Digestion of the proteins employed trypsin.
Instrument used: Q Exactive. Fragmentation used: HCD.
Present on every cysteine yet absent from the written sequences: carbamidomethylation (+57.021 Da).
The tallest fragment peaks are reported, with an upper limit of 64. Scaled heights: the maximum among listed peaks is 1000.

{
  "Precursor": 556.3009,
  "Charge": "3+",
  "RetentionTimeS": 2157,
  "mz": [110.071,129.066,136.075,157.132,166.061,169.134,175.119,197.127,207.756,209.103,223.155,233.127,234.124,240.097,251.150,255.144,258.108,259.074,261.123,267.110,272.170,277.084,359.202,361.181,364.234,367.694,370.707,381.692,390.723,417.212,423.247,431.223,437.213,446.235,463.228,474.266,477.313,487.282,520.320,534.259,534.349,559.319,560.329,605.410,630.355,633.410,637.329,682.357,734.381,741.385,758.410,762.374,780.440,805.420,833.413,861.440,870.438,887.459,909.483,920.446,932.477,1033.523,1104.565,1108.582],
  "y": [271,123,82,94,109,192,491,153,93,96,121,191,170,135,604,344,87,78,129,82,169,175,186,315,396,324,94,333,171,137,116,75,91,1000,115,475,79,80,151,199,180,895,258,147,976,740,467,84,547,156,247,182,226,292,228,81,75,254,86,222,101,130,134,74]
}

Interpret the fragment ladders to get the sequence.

Given a precursor m/z of 556.3009 and a charge of 3+, the neutral mass equals 1665.881 Da.

y fragments, read from the C-terminus, starting with one water and one proton (19.018):
y1 175.119: +156.101 = R
y2 272.170: +97.051 = P
y3 359.202: +87.032 = S
y4 446.235: +87.033 = S
y5 559.319: +113.084 = L/I
y6 630.355: +71.036 = A
y7 758.410: +128.055 = Q
y8 887.459: +129.049 = E
From the end of the y ladder to the whole peptide (MH+): 779.43 = a gap of unknown composition

b ions in order from the N-terminus, measured from a proton (1.007):
b2 251.150: +250.143 = possibly H + L/I
b3 364.234: +113.084 = L/I
b4 477.313: +113.079 = L/I
b? 633.410: +156.097 = possibly R, or G + V
b? 780.440: +147.030 = M(+15.99)
b? 909.483: +129.043 = E
b? 1108.582: +199.099 = possibly A + Q

Partial sequence: (250.143 Da)LL(156.097 Da)M(+15.99)EQALSSPR. Each L may be isoleucine.

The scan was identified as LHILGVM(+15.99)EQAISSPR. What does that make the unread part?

- LH: calculated 250.143, observed 250.143
- GV: calculated 156.090, observed 156.097
The whole peptide comes to 1665.887 Da, against 1665.881 measured.

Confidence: firm
Assigned peaks:
446.24 y4
630.36 y6
559.32 y5
633.41 b6
251.15 b2
175.12 y1
364.23 b3
255.14 y2-NH3
110.07 immonium H
887.46 y8
758.41 y7
780.44 b7
359.20 y3
277.08 int M(+15.99)E
390.72 b7++
272.17 y2
741.39 y7-NH3
605.41 a6
240.10 int EQ-H2O
223.16 a2
370.71 y7-H2O++
258.11 int EQ
909.48 b8
477.31 b4
259.07 int M(+15.99)E-H2O
870.44 y8-NH3
1108.58 b10